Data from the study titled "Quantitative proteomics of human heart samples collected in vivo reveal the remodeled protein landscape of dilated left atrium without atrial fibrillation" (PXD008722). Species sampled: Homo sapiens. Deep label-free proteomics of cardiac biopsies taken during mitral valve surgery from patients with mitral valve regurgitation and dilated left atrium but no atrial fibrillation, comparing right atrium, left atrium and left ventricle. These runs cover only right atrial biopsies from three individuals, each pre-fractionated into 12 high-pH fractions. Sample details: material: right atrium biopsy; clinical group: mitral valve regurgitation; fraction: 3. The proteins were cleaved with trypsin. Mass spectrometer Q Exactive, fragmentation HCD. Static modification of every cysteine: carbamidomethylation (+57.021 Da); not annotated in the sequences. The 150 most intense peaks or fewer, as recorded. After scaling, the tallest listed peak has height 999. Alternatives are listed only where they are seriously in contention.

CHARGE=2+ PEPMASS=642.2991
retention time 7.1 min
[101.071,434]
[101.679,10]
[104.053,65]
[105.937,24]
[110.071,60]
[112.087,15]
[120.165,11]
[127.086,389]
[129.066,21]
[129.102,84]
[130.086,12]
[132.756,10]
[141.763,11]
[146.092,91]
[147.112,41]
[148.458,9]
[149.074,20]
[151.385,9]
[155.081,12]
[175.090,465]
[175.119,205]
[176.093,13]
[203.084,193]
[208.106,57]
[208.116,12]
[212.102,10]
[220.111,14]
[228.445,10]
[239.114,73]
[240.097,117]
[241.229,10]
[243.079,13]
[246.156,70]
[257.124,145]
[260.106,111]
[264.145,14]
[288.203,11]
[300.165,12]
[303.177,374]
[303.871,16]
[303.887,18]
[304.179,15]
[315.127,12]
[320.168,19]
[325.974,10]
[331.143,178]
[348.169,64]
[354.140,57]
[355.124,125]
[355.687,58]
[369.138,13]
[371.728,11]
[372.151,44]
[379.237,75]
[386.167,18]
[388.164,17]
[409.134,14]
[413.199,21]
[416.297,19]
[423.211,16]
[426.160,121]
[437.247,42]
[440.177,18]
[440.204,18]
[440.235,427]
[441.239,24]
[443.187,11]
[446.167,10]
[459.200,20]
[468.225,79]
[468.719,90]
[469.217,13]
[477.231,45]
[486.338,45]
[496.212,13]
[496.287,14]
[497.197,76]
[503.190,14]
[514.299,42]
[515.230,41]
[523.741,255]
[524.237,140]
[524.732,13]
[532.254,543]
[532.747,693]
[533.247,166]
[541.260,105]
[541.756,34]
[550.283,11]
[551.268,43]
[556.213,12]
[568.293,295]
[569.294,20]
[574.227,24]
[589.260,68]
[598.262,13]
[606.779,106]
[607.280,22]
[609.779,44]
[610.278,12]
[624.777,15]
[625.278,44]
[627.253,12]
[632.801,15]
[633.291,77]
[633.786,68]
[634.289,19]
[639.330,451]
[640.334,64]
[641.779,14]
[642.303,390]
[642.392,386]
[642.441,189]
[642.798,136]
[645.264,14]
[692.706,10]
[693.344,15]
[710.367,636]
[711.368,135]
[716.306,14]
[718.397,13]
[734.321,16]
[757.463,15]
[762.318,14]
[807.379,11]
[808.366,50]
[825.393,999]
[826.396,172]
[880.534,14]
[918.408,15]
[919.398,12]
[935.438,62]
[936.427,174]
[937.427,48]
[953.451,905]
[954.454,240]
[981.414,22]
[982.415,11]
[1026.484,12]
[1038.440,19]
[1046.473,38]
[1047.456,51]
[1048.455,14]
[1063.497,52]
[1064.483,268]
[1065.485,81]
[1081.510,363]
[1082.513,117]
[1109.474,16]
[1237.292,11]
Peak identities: 175.119 = y1 +R; 246.156 = y2 +A; 303.177 = y3 +G; 440.235 = y4 +H; 568.293 = y5 +Q; 639.330 = y6 +A; 320.168 = y6++; 710.367 = y7 +A; 355.687 = y7++; 825.393 = y8 +D; 413.199 = y8++; 953.451 = y9 +Q; 477.231 = y9++; 1081.510 = y10 +Q; 541.260 = y10++; 606.779 = y11++ +M; 203.084 = b2 +AM; 331.143 = b3 +Q; 459.200 = b4 +Q; 574.227 = b5 +D; 645.264 = b6 +A; 716.306 = b7 +A; 981.414 = b9 +QH; 1038.440 = b10 +G; 1109.474 = b11 +A; 423.211 = y4-NH3; 551.268 = y5-NH3; 693.344 = y7-NH3; 807.379 = y8-H2O; 808.366 = y8-NH3; 935.438 = y9-H2O; 936.427 = y9-NH3; 468.225 = y9-H2O++; 468.719 = y9-NH3++; 1063.497 = y10-H2O; 1064.483 = y10-NH3; 532.254 = y10-H2O++; 532.747 = y10-NH3++; 598.262 = y11-NH3++; 556.213 = b5-H2O; 627.253 = b6-H2O; 175.090 = a2; 633.291 = p-H2O++; 129.066 = GA internal; 257.124 = QQ internal; 260.106 = MQ internal; 315.127 = QDA internal; 372.151 = QQD internal; 386.167 = QDAA internal; 388.164 = MQQ internal; 443.187 = QQDA internal; 503.190 = MQQD internal; 101.071 = immonium Q; 104.053 = immonium M; 110.071 = immonium H; 112.087 = immonium R-NH3; 176.093 = a2 M+1; 304.179 = y3 M+1; 441.239 = y4 M+1; 469.217 = y9-NH3++ M+1; 533.247 = y10-NH3++ M+1; 569.294 = y5 M+1; 607.280 = y11++ M+1; 640.334 = y6 M+1; 711.368 = y7 M+1; 826.396 = y8 M+1; 937.427 = y9-NH3 M+1; 954.454 = y9 M+1; 982.415 = b9 M+1; 1065.485 = y10-NH3 M+1; 1082.513 = y10 M+1
Peptide call: AMQQDAAQHGAR (prob. 99%)
Formula: C50H82N20O18S
Calculated mass: 1282.5837 Da
Precursor error: -0.0 ppm
Explained intensity: 72%
Bond coverage: 11 of 11
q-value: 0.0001
Protein: Myosin light chain kinase 3 (MYLK3, Q32MK0)
Position in protein: 99-110
Protein's organism: Homo sapiens
Observed mass: 1282.584 Da
Stretches of unproven order: none